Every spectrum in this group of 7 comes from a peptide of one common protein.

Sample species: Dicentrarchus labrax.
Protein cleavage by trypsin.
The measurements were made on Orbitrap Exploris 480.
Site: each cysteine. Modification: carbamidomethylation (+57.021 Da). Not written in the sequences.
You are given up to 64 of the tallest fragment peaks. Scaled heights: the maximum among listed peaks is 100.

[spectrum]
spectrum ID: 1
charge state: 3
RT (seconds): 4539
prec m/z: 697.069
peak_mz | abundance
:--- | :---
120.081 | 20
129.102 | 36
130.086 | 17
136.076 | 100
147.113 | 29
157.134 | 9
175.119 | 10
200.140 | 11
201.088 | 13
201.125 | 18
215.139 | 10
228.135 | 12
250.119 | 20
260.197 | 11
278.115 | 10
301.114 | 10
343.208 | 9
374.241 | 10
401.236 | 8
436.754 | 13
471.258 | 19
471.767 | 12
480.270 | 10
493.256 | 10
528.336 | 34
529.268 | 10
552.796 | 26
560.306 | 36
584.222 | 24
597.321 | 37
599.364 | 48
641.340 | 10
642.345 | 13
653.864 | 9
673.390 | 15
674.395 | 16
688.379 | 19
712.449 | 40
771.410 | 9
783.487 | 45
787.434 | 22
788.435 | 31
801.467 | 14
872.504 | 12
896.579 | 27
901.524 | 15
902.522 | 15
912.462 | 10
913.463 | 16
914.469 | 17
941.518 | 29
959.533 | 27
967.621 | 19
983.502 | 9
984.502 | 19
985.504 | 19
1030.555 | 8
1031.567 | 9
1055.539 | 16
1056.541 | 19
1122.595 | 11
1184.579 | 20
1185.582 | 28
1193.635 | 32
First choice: RPYTVAIASYALALAGKAPR
Chance of being right: 0.99
Assigned peaks: 175.119 is y1 | 343.208 is y3 | 599.364 is y6 | 712.449 is y7 | 783.487 is y8 | 896.579 is y9 | 688.379 is b6 | 801.467 is b7 | 401.236 is b7^2 | 872.504 is b8 | 436.754 is b8^2 | 959.533 is b9 | 480.270 is b9^2 | 1122.595 is b10 | 1193.635 is b11 | 597.321 is b11^2 | 653.864 is b12^2 | 941.518 is b9-H2O | 552.796 is b10-H2O^2 | 200.140 is int KA | 201.125 is int TV | 136.076 is imm Y

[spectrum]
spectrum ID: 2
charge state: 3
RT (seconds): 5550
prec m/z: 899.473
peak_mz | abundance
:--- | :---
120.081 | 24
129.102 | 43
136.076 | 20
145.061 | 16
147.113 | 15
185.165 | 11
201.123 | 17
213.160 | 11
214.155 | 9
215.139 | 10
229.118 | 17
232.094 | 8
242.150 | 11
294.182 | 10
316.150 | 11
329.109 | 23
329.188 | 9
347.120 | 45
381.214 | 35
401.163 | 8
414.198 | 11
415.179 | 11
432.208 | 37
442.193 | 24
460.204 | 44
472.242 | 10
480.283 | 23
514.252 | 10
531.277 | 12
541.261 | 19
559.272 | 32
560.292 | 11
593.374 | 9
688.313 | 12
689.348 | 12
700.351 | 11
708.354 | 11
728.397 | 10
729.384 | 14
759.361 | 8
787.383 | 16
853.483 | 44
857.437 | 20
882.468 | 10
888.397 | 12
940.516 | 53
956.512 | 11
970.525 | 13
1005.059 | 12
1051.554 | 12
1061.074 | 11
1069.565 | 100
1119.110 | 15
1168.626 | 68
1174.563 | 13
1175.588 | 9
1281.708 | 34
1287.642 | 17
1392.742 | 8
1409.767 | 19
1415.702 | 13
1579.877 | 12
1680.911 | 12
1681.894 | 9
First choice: SGSDLVEAEKTGIQIVESPYIVSFK
Chance of being right: 0.99
Assigned peaks: 147.113 is y1 | 294.182 is y2 | 381.214 is y3 | 480.283 is y4 | 853.483 is y7 | 940.516 is y8 | 1069.565 is y9 | 1168.626 is y10 | 1281.708 is y11 | 1409.767 is y12 | 1579.877 is y14 | 1680.911 is y15 | 1005.059 is y18^2 | 1119.110 is y20^2 | 145.061 is b2 | 232.094 is b3 | 347.120 is b4 | 460.204 is b5 | 559.272 is b6 | 688.313 is b7 | 759.361 is b8 | 888.397 is b9 | 1174.563 is b12 | 1287.642 is b13 | 1415.702 is b14 | 708.354 is b14^2 | 129.102 is y1-H2O | 1051.554 is y9-H2O | 1392.742 is y12-NH3 | 329.109 is b4-H2O | 442.193 is b5-H2O | 541.261 is b6-H2O | 432.208 is a5 | 531.277 is a6 | 185.165 is int LV-CO | 201.123 is int DL-CO | 213.160 is int LV | 214.155 is int IQ-CO | 229.118 is int DL | 242.150 is int IQ | 316.150 is int SDL | 120.081 is imm F | 136.076 is imm Y

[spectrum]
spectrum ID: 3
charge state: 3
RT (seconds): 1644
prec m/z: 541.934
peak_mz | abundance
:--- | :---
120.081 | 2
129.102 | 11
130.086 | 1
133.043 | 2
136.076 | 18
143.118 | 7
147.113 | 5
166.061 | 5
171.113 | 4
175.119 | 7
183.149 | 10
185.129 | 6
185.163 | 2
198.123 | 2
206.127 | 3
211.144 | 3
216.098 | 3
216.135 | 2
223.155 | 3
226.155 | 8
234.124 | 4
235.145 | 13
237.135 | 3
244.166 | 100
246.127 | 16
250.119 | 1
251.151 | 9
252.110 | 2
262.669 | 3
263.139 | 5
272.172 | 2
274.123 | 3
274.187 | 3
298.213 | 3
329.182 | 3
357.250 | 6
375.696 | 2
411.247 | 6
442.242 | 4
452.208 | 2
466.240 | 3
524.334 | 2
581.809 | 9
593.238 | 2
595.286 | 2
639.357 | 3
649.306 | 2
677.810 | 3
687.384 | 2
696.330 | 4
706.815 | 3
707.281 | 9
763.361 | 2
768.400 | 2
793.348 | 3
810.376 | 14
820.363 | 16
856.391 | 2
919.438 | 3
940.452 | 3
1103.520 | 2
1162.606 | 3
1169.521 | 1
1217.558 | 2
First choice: AVVHNYGDEDLHVR
Chance of being right: 0.99
Assigned peaks: 175.119 is y1 | 274.187 is y2 | 411.247 is y3 | 206.127 is y3^2 | 524.334 is y4 | 262.669 is y4^2 | 639.357 is y5 | 768.400 is y6 | 940.452 is y8 | 1103.520 is y9 | 1217.558 is y10 | 677.810 is y11^2 | 452.208 is y11^3 | 171.113 is b2 | 856.391 is b8 | 375.696 is y6-H2O^2 | 143.118 is a2 | 136.076 is imm Y

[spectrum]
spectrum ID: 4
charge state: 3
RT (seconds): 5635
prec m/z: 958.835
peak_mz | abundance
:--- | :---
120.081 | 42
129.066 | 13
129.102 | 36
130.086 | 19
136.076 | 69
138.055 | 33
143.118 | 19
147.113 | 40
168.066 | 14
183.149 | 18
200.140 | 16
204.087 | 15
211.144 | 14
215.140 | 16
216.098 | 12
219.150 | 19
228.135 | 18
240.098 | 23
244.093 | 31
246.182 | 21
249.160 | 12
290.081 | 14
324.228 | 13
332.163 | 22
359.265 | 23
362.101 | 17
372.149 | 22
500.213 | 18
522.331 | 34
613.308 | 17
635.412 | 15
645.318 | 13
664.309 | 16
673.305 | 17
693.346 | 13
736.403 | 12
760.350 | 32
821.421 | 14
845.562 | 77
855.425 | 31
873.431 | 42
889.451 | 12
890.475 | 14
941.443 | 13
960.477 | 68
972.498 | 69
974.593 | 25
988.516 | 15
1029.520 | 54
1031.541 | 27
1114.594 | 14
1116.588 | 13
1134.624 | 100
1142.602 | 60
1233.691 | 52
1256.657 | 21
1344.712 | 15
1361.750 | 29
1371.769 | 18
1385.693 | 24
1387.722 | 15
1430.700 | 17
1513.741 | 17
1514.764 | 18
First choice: VFSMAHSIVGINEQQVCEPLLYLVK
Chance of being right: 0.99
Assigned peaks: 147.113 is y1 | 246.182 is y2 | 359.265 is y3 | 522.331 is y4 | 635.412 is y5 | 845.562 is y7 | 974.593 is y8 | 1134.624 is y9 | 1233.691 is y10 | 1361.750 is y11 | 673.305 is b6 | 760.350 is b7 | 873.431 is b8 | 972.498 is b9 | 1029.520 is b10 | 1142.602 is b11 | 1256.657 is b12 | 1385.693 is b13 | 693.346 is b13^2 | 1513.741 is b14 | 129.102 is y1-H2O | 130.086 is y1-NH3 | 1344.712 is y11-NH3 | 736.403 is y12-H2O^2 | 855.425 is b8-H2O | 219.150 is a2 | 645.318 is a6 | 183.149 is int PL-CO | 200.140 is int IN-CO | 211.144 is int PL | 216.098 is int NE-CO | 228.135 is int IN | 244.093 is int NE | 290.081 is int CE | 324.228 is int PLL | 372.149 is int NEQ | 500.213 is int NEQQ | 120.081 is imm F | 136.076 is imm Y

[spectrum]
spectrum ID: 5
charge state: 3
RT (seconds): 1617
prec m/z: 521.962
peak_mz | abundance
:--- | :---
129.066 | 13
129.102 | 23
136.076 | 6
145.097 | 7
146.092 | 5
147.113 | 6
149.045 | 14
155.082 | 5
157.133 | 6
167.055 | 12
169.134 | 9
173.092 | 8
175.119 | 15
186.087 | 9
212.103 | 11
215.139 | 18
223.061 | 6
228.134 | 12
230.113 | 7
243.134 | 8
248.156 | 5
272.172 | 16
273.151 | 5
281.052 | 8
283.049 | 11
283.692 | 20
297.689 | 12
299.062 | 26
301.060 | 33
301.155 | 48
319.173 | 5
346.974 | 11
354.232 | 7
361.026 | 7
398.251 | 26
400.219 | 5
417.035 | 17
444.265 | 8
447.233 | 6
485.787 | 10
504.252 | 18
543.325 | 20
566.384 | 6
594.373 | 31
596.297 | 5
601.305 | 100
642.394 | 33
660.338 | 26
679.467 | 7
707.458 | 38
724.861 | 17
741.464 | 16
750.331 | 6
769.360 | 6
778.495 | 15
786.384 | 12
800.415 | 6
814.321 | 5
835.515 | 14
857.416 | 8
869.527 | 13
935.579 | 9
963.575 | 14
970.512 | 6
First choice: RIQPVLAGQPGQSGR
Chance of being right: 0.99
Assigned peaks: 175.119 is y1 | 319.173 is y3 | 447.233 is y4 | 504.252 is y5 | 601.305 is y6 | 301.155 is y6^2 | 786.384 is y8 | 857.416 is y9 | 970.512 is y10 | 398.251 is b3 | 248.156 is b4^2 | 594.373 is b5 | 297.689 is b5^2 | 707.458 is b6 | 354.232 is b6^2 | 778.495 is b7 | 835.515 is b8 | 963.575 is b9 | 769.360 is y8-NH3 | 935.579 is a9 | 129.066 is int AG | 155.082 is int PG | 186.087 is int GQ
Probable co-eluting peptide: ATGAVVVTPAR (2+), giving 173.092 is b2 | 230.113 is b3 | 400.219 is b5 | 543.325 is y5 | 642.394 is y6 | 741.464 is y7

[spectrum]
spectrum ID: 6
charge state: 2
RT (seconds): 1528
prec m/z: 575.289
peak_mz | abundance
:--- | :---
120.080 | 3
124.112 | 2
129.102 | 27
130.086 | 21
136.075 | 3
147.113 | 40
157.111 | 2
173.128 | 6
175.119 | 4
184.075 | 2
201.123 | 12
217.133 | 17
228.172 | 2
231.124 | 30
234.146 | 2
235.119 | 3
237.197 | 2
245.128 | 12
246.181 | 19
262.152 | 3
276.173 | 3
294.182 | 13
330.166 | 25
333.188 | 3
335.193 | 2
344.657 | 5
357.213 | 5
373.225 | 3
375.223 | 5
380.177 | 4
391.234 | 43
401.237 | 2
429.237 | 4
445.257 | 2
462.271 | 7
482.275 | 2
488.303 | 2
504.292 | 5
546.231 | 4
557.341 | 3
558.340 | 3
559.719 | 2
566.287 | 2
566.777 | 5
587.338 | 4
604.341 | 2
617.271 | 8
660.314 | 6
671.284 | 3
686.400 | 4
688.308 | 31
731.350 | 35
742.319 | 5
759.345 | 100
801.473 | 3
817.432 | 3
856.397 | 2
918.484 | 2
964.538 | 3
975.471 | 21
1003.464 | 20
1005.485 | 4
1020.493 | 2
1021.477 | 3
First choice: RMEEAAAPFK
Chance of being right: 0.99
Assigned peaks: 147.113 is y1 | 294.182 is y2 | 391.234 is y3 | 462.271 is y4 | 604.341 is y6 | 546.231 is b4 | 617.271 is b5 | 688.308 is b6 | 344.657 is b6^2 | 759.345 is b7 | 380.177 is b7^2 | 856.397 is b8 | 1003.464 is b9 | 129.102 is y1-H2O | 130.086 is y1-NH3 | 276.173 is y2-H2O | 373.225 is y3-H2O | 671.284 is b6-NH3 | 742.319 is b7-NH3 | 660.314 is a6 | 731.350 is a7 | 975.471 is a9 | 566.287 is precursor-H2O^2 | 566.777 is precursor-NH3^2 | 217.133 is int PF-CO | 245.128 is int PF | 120.080 is imm F

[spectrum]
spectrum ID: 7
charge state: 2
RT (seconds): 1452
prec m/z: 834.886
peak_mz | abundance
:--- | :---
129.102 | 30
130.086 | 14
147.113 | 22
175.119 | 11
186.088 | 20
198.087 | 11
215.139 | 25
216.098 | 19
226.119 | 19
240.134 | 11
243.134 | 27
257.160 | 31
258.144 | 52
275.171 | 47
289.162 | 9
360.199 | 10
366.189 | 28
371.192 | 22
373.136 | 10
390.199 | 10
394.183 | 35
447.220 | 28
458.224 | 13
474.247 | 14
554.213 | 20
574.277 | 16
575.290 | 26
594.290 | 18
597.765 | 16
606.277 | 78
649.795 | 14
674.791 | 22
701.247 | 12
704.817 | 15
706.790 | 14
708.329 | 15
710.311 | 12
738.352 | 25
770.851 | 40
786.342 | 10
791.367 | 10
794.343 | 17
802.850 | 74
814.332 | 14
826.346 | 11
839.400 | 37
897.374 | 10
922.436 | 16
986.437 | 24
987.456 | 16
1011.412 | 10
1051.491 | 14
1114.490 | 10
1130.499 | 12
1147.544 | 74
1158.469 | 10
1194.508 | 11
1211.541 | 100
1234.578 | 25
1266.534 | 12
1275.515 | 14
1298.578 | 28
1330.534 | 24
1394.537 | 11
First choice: LEQSPQM(+15.99)TYTNANR
Chance of being right: 0.99
Assigned peaks: 175.119 is y1 | 289.162 is y2 | 360.199 is y3 | 474.247 is y4 | 575.290 is y5 | 738.352 is y6 | 839.400 is y7 | 986.437 is y8 | 1114.490 is y9 | 1211.541 is y10 | 606.277 is y10^2 | 1298.578 is y11 | 649.795 is y11^2 | 243.134 is b2 | 371.192 is b3 | 458.224 is b4 | 922.436 is y8-CH4SO | 1147.544 is y10-CH4SO | 574.277 is y10-CH4SO^2 | 597.765 is y10-NH3^2 | 1234.578 is y11-CH4SO | 704.817 is y12-H2O^2 | 215.139 is a2

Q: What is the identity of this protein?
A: Complement component c3b, tandem duplicate 1 (LOC127354096, A0A8C4GSL5).